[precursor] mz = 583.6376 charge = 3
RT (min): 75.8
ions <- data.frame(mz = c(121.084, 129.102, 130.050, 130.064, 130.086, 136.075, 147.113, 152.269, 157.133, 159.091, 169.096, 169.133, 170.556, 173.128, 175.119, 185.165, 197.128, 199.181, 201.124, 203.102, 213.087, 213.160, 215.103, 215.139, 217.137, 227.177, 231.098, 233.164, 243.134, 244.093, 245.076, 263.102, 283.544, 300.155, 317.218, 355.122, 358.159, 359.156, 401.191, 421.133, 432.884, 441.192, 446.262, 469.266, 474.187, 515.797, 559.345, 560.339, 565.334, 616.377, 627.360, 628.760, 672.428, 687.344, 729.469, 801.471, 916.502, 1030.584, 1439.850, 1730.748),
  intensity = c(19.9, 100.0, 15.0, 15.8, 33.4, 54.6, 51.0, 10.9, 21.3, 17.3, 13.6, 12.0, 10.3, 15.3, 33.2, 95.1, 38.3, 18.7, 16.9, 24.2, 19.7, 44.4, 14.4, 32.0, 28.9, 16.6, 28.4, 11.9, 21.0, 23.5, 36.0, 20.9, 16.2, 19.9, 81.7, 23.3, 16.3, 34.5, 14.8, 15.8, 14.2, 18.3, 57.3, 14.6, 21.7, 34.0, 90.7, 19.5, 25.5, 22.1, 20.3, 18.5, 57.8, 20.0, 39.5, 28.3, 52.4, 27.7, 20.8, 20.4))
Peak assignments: y1 = 147.113, y3 = 317.218, y4 = 446.262, y5 = 559.345, y6 = 672.428, y7 = 801.471, y8 = 916.502, b2 = 213.160, y1-18 = 129.102, y1-17 = 130.086, a2 = 185.165, int. IEG = 300.155, int. DEL = 358.159, int. TEQ = 359.156
Peptide matches:
1) VITEQDFDELIEGLK	0.99
PTMs: none
Molecular formula: C78H125N17O28
Calculated mass: 1747.8880 Da
Precursor error: +1.7 ppm
Bond coverage: 8 of 14

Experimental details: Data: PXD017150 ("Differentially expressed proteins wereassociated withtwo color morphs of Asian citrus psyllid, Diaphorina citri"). Source organism: Diaphorina citri. The digesting enzyme was trypsin. The instrument used was Q Exactive.